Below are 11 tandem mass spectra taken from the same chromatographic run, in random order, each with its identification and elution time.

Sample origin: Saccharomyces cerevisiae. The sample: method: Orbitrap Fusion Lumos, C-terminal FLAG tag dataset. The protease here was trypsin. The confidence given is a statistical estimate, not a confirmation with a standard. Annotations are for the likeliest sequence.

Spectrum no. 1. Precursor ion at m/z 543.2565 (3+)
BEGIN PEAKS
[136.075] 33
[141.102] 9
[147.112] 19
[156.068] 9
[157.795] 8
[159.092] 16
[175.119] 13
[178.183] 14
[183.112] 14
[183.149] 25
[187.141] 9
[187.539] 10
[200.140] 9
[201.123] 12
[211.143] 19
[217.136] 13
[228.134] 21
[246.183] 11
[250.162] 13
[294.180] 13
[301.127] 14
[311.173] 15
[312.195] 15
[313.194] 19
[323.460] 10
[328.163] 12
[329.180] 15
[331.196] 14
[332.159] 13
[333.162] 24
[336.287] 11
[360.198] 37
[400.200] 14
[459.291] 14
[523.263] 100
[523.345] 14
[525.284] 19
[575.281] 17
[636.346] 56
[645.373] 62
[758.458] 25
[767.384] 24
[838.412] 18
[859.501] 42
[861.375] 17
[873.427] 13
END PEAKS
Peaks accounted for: 136.075 = immonium Y, 159.092 = immonium W, 175.119 = y1, 360.198 = y3, 523.263 = y4, 636.346 = y5, 767.384 = y6, 838.412 = y7, 861.375 = b7
Top candidate: WEEPFTAMIYANR
Assignment confidence: almost certain
Eluted at 50.4 min

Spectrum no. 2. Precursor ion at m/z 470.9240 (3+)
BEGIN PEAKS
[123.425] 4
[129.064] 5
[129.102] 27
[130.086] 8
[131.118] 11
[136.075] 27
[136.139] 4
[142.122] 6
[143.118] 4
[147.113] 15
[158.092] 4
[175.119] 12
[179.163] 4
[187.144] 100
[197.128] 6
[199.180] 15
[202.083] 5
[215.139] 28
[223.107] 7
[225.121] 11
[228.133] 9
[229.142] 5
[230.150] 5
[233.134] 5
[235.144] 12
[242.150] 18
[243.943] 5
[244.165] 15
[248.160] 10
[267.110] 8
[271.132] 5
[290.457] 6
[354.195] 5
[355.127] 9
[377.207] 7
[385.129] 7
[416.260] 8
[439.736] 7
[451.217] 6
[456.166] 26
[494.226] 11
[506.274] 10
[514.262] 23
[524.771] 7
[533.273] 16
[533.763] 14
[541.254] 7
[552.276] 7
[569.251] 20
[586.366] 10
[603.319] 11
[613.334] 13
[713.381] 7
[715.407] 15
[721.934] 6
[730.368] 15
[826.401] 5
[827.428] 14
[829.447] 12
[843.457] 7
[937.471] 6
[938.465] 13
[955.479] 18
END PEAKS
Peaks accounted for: 129.102 = y1-H2O, 130.086 = y1-NH3, 147.113 = y1, 187.144 = a2, 197.128 = b2-H2O, 215.139 = b2, 230.150 = y2-H2O, 248.160 = y2, 377.207 = y3, 514.262 = y4, 533.273 = y9-H2O(2+), 533.763 = y9-NH3(2+), 613.334 = y5, 827.428 = y7, 937.471 = y8-H2O, 938.465 = y8-NH3, 955.479 = y8
Top candidate: TLLQQDVVHETK
Assignment confidence: almost certain
Likely co-fragmented peptide: HSC(+57.02)AILNDVGTPK, charge 3, m/z 471.24; its peaks: 244.165 = y2, 385.129 = b3, 456.166 = b4, 569.251 = b5, 730.368 = y7, 843.457 = y8
Eluted at 26.1 min

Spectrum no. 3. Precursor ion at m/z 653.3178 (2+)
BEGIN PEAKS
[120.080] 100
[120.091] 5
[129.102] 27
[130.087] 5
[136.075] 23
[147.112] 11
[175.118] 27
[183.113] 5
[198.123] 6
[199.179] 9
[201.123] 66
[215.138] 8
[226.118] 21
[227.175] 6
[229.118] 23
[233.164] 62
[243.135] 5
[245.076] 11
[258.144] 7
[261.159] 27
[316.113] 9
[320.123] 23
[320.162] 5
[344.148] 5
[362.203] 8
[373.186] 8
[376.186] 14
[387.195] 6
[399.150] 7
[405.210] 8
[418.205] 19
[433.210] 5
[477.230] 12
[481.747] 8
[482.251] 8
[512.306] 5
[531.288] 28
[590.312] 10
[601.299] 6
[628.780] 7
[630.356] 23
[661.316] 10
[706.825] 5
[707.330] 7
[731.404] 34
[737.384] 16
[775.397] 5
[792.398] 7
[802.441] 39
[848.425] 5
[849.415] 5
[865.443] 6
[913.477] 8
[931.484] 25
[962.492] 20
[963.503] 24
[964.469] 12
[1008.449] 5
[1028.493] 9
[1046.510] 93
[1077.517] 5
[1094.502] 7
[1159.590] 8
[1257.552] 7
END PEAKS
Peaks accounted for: 120.080 = immonium F, 129.102 = y1-H2O, 130.087 = y1-NH3, 147.112 = y1, 201.123 = a2, 229.118 = b2, 261.159 = y2, 344.148 = b3, 362.203 = y3, 373.186 = internal PQF, 376.186 = internal FLD, 477.230 = y4, 481.747 = y8(2+), 482.251 = y8(2+) 13C, 590.312 = y5, 601.299 = internal PQFLD, 737.384 = y6, 865.443 = y7, 962.492 = y8, 1077.517 = y9
Top candidate: DLDPQFLDTNK
Assignment confidence: almost certain
Eluted at 36.9 min

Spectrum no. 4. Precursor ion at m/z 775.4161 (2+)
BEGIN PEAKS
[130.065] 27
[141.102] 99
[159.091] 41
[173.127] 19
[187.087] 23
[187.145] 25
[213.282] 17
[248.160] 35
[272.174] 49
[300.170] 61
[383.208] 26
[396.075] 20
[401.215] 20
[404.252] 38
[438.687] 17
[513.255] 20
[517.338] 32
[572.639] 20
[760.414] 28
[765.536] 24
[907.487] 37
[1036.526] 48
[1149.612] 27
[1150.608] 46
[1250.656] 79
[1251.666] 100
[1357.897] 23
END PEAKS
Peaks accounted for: 159.091 = immonium W, 248.160 = y2, 272.174 = a2, 300.170 = b2, 383.208 = b3-H2O, 401.215 = b3, 404.252 = y4, 517.338 = y5, 760.414 = y7, 907.487 = y8, 1036.526 = y9, 1149.612 = y10, 1250.656 = y11, 1251.666 = y11 13C
Top candidate: IWTLEFNELGVTK
Assignment confidence: almost certain
Eluted at 51.5 min

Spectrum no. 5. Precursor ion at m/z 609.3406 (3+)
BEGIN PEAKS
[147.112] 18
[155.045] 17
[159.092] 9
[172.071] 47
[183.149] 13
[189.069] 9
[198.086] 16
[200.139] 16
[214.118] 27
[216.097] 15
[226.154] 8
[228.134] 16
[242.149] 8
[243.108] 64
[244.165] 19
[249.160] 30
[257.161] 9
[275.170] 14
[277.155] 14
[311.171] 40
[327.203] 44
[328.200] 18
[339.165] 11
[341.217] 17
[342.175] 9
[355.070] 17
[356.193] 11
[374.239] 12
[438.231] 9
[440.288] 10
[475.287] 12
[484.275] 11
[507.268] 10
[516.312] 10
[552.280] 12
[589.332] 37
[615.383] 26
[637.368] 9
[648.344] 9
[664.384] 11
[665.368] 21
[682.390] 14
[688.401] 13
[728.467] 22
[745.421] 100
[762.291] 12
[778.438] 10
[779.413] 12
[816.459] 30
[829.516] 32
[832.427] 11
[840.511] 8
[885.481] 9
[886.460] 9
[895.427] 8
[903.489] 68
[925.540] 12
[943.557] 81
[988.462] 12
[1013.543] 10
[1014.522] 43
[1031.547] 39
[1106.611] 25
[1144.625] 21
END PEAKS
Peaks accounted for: 147.112 = y1, 155.045 = b2-NH3, 172.071 = b2, 198.086 = internal QS-H2O, 200.139 = internal NL-CO, 214.118 = internal VN, 216.097 = internal QS, 228.134 = internal NL, 242.149 = internal LQ, 243.108 = b3, 257.161 = y2-H2O, 275.170 = y2, 327.203 = internal IVN, 328.200 = a4, 339.165 = b4-NH3, 341.217 = internal NLL, 342.175 = internal AGVN, 356.193 = b4, 374.239 = y3, 438.231 = b5-NH3, 440.288 = internal IVNL, 475.287 = y4, 507.268 = y10-H2O(2+), 552.280 = b6-NH3, 589.332 = y5, 664.384 = b7-H2O, 665.368 = b7-NH3, 682.390 = b7, 688.401 = y6, 745.421 = y7, 778.438 = b8-NH3, 816.459 = y8, 885.481 = y9-H2O, 886.460 = y9-NH3, 903.489 = y9, 1013.543 = y10-H2O, 1014.522 = y10-NH3, 1031.547 = y10, 1144.625 = y11
Top candidate: GNAIVNLLQSAGVNTVQK
Assignment confidence: almost certain
Eluted at 51.0 min

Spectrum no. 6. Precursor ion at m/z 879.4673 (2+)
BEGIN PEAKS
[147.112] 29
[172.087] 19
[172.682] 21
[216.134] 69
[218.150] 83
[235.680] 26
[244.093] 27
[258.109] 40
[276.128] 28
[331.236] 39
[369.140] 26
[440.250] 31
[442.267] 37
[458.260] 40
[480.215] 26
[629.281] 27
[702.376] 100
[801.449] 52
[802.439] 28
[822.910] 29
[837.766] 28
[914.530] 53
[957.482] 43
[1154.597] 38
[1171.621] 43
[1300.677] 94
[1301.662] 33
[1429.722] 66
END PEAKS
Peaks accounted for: 147.112 = y1, 216.134 = internal SK, 218.150 = y2, 244.093 = internal NE, 258.109 = internal EQ, 331.236 = y3, 440.250 = b4-H2O, 442.267 = y4-NH3, 458.260 = b4, 702.376 = y6, 801.449 = y7, 822.910 = y14(2+), 914.530 = y8, 957.482 = b8, 1154.597 = y10-NH3, 1171.621 = y10, 1300.677 = y11, 1429.722 = y12
Top candidate: LSKEEQELVNEQLAK
Assignment confidence: almost certain
Eluted at 30.5 min

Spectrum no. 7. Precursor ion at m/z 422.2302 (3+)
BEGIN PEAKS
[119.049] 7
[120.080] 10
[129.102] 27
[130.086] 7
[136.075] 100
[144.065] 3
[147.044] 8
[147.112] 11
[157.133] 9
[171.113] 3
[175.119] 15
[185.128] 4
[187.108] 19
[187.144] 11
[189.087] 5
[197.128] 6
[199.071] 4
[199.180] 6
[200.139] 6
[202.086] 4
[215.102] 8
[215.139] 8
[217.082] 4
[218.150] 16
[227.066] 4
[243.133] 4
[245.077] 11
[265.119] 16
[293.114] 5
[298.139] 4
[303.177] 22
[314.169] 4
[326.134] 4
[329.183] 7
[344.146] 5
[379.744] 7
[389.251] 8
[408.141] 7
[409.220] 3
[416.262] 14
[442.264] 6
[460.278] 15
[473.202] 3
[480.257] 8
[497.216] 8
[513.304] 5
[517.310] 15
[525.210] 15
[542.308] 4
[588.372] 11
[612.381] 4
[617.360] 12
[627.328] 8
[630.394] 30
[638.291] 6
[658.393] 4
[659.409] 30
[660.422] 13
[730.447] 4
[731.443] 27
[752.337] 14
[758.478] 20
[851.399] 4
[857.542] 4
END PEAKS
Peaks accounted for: 129.102 = y1-H2O, 130.086 = y1-NH3, 136.075 = immonium Y, 147.112 = y1, 200.139 = y2-H2O, 218.150 = y2, 265.119 = a2, 293.114 = b2, 314.169 = internal DVV, 326.134 = internal EDV-H2O, 329.183 = y3-H2O, 344.146 = internal EDV, 379.744 = y7(2+), 408.141 = b3, 442.264 = y4-H2O, 460.278 = y4, 542.308 = y10-H2O(2+), 588.372 = y5, 659.409 = y6, 758.478 = y7, 857.542 = y8
Top candidate: YEDVVAKLEAK
Assignment confidence: almost certain
Eluted at 30.9 min

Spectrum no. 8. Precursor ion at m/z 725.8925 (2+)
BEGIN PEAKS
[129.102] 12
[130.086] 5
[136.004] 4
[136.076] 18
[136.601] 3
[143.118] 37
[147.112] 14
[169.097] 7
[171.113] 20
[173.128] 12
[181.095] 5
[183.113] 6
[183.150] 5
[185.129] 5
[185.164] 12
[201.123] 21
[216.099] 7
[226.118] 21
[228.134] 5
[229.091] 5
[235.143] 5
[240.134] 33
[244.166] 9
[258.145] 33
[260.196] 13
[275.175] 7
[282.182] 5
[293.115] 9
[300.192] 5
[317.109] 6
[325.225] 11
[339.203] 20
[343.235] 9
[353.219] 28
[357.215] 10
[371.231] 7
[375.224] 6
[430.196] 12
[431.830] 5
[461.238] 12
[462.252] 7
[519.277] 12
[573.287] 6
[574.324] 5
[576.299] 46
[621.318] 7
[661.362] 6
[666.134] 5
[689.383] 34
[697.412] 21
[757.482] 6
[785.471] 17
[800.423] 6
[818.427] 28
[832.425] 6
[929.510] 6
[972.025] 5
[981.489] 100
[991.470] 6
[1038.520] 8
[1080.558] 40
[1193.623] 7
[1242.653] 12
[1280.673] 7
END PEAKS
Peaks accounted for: 129.102 = y1-H2O, 130.086 = y1-NH3, 136.076 = immonium Y, 143.118 = a2, 147.112 = y1, 171.113 = b2, 173.128 = internal LS-CO, 183.113 = internal LS-H2O, 201.123 = internal LS, 228.134 = internal IGG, 240.134 = b3-H2O, 258.145 = b3, 260.196 = y2, 282.182 = internal SLV-H2O, 293.115 = internal YE, 300.192 = internal SLV, 317.109 = internal GGSD, 343.235 = a4, 353.219 = b4-H2O, 357.215 = y3-H2O, 371.231 = b4, 375.224 = y3, 462.252 = y4, 519.277 = y5, 576.299 = y6, 689.383 = y7, 818.427 = y8, 981.489 = y9, 1080.558 = y10, 1280.673 = y12
Top candidate: GLSLVYEIGGSDLK
Assignment confidence: almost certain
Eluted at 45.9 min

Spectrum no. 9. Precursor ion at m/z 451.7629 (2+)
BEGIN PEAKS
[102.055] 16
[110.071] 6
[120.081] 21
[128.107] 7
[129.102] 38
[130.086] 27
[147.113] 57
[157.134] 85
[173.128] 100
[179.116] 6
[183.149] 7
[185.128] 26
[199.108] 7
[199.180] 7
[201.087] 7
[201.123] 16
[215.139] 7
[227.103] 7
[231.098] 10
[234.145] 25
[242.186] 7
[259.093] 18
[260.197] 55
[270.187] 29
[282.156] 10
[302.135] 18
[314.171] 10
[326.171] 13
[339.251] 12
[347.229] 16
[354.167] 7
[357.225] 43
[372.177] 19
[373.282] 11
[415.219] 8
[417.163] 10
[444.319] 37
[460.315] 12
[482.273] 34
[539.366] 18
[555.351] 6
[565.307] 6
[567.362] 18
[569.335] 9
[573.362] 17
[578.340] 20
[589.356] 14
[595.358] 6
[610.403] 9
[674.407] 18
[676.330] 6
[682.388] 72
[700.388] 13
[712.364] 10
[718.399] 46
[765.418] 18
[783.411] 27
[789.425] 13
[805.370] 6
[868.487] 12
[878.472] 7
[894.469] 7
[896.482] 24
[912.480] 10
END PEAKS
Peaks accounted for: 102.055 = immonium E, 129.102 = y1-H2O, 130.086 = y1-NH3, 147.113 = y1, 157.134 = a2, 185.128 = b2, 234.145 = y2, 314.171 = b3, 347.229 = y3, 354.167 = internal LEE-H2O, 372.177 = internal LEE, 460.315 = y4, 589.356 = y5, 700.388 = y6-H2O, 718.399 = y6
Top candidate: ALEELLSK
Assignment confidence: almost certain
Eluted at 33.6 min

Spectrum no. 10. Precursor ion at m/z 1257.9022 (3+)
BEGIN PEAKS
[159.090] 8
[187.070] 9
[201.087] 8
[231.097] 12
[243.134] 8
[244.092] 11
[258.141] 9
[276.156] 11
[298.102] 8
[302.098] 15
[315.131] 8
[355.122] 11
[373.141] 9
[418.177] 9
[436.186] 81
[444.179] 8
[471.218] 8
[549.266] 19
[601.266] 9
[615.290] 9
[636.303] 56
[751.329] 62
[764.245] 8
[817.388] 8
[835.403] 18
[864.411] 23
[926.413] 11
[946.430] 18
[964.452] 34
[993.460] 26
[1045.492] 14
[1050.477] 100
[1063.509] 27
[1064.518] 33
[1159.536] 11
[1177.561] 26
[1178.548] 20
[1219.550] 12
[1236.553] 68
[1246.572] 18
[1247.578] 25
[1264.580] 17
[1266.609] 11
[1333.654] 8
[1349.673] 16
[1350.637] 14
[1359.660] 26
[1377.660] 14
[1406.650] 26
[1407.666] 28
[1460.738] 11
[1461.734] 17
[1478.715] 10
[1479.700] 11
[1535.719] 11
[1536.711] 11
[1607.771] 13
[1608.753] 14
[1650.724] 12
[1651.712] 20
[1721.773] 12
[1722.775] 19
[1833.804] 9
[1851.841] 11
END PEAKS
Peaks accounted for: 159.090 = immonium W, 187.070 = internal DA, 201.087 = internal AE, 231.097 = internal TE, 243.134 = b2, 244.092 = internal QD, 258.141 = y2-H2O, 276.156 = y2, 302.098 = internal DEG, 315.131 = internal QDA, 418.177 = y3-H2O, 436.186 = y3, 471.218 = b4, 549.266 = y4, 636.303 = y5, 751.329 = y6, 817.388 = b7-H2O, 835.403 = b7, 864.411 = y7, 946.430 = b8-H2O, 964.452 = b8, 993.460 = y8, 1045.492 = b9-H2O, 1050.477 = y9, 1063.509 = b9, 1064.518 = b9 13C, 1159.536 = b10-H2O, 1177.561 = b10, 1219.550 = y10-NH3, 1236.553 = y10, 1246.572 = b11-H2O, 1247.578 = b11-NH3, 1264.580 = b11, 1349.673 = a12, 1359.660 = b12-H2O, 1377.660 = b12, 1406.650 = y12, 1460.738 = b13-H2O, 1461.734 = b13-H2O 13C, 1478.715 = b13, 1535.719 = y13, 1536.711 = y13 13C, 1607.771 = b14, 1650.724 = y14, 1721.773 = y15, 1722.775 = y15 13C, 1833.804 = b16-NH3
Top candidate: ELNNVQHEVNSLTEQDAEADEGLWGEIDSLC(+57.02)EK
Assignment confidence: almost certain
Eluted at 53.4 min

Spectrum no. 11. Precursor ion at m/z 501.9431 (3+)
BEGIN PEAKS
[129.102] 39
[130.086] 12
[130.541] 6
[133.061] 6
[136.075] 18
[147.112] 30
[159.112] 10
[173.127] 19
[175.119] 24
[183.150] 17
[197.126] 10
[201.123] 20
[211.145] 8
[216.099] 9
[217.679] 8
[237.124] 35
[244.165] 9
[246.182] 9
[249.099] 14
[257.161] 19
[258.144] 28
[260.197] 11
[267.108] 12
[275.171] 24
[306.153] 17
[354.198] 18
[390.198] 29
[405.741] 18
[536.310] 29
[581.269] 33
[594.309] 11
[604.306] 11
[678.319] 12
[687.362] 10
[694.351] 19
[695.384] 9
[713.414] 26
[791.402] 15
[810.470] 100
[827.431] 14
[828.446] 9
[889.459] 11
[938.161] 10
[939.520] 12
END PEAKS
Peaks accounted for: 129.102 = y1-H2O, 130.086 = y1-NH3, 147.112 = y1, 173.127 = a2, 183.150 = internal PI-CO, 201.123 = b2, 211.145 = internal PI, 249.099 = internal HE-H2O, 257.161 = y2-H2O, 258.144 = y2-NH3, 267.108 = internal HE, 275.171 = y2, 390.198 = y3, 405.741 = y7(2+), 536.310 = internal PPIID, 594.309 = y10-NH3(2+), 687.362 = y12-NH3(2+), 694.351 = b6, 713.414 = y6, 791.402 = b7, 810.470 = y7, 939.520 = y8
Top candidate: LSVQHEPPIIDQK
Assignment confidence: almost certain
Eluted at 27.2 min